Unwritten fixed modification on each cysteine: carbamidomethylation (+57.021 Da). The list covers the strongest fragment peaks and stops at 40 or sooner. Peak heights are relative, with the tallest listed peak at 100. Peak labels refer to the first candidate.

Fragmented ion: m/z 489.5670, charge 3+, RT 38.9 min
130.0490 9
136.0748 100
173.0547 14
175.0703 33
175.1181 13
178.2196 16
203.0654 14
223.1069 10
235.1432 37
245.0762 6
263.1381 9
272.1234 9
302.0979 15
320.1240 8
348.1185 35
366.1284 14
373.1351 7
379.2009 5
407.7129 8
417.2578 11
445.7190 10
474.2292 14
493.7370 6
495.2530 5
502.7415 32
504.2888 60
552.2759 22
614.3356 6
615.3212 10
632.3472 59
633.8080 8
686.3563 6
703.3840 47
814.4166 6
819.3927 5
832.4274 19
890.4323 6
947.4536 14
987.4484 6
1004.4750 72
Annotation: 175.1181: y1 +R; 417.2578: y2 +K(gg); 819.3927: y6; 136.0748: imm. Y
Ranked matches:
#1 ENQIYSADEK(gg)R, probability 90%
Chemical formula: C60H95N19O24
Intensity explained: 16%
Bonds covered: 3 of 10
Residues whose order the peaks leave open: E1-Y5, S6-E9

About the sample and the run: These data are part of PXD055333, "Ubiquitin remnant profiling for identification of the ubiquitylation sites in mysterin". Taxon: Homo sapiens. Sample details: strain: HEK293T; material: cells; extract: K-ε-GG ubiquitin remnant peptide enrichment. Digestion protease: trypsin. The instrument in this experiment was Orbitrap Fusion Lumos; ions were fragmented by HCD.